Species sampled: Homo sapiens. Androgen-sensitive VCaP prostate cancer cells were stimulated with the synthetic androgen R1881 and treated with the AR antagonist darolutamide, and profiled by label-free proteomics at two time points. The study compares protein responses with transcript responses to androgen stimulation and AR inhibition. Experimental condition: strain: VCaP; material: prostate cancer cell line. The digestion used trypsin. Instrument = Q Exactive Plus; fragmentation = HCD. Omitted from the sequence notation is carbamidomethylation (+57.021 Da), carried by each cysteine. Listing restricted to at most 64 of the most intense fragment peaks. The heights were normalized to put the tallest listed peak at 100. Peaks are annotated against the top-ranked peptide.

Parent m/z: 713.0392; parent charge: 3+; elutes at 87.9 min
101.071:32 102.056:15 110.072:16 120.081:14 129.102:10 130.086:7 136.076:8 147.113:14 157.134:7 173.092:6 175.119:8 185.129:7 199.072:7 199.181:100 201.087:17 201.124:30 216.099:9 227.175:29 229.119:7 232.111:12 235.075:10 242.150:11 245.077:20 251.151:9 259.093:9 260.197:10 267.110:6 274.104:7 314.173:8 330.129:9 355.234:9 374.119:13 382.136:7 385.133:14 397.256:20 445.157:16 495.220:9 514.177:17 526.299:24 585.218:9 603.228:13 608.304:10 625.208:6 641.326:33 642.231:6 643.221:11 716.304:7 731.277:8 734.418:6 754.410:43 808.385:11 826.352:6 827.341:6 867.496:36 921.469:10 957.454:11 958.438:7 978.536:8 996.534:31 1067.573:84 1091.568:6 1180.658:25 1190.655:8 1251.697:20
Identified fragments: 147.113 (y1 +K) | 260.197 (y2 +L) | 397.256 (y3 +H) | 526.299 (y4 +E) | 641.326 (y5 +D) | 754.410 (y6 +L) | 867.496 (y7 +L) | 996.534 (y8 +E) | 1067.573 (y9 +A) | 1180.658 (y10 +I) | 1251.697 (y11 +A) | 227.175 (b2 +LL) | 355.234 (b3 +Q) | 957.454 (b9) | 129.102 (y1-H2O) | 130.086 (y1-NH3) | 199.181 (a2) | 157.134 (int. AI-CO) | 173.092 (int. EA-CO) | 185.129 (int. AI) | 201.087 (int. EA) | 201.124 (int. LD-CO) | 216.099 (int. QS) | 229.119 (int. LD) | 242.150 (int. LQ) | 245.077 (int. DE) | 251.151 (int. HL) | 259.093 (int. EE) | 267.110 (int. EH) | 274.104 (int. SAD) | 314.173 (int. EAI) | 330.129 (int. EEA) | 374.119 (int. DEE) | 382.136 (int. DEH) | 445.157 (int. ADEE) | 495.220 (int. LDEH) | 101.071 (imm Q) | 102.056 (imm E) | 110.072 (imm H)
Interpretation: LLQSADEEAIAELLDEHLK
Est. probability: 99%
Close rivals: -
Modifications: none | Chemical formula: C93H153N23O34 | Monoisotopic mass: 2136.0950 Da | Share of listed intensity explained: 77% | Backbone bonds with an ion: 13 of 18 | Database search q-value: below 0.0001 | Protein match: Peptide chain release factor 1, mitochondrial (MTRF1, O75570) | Taxon: Homo sapiens | Neutral mass: 2136.096 Da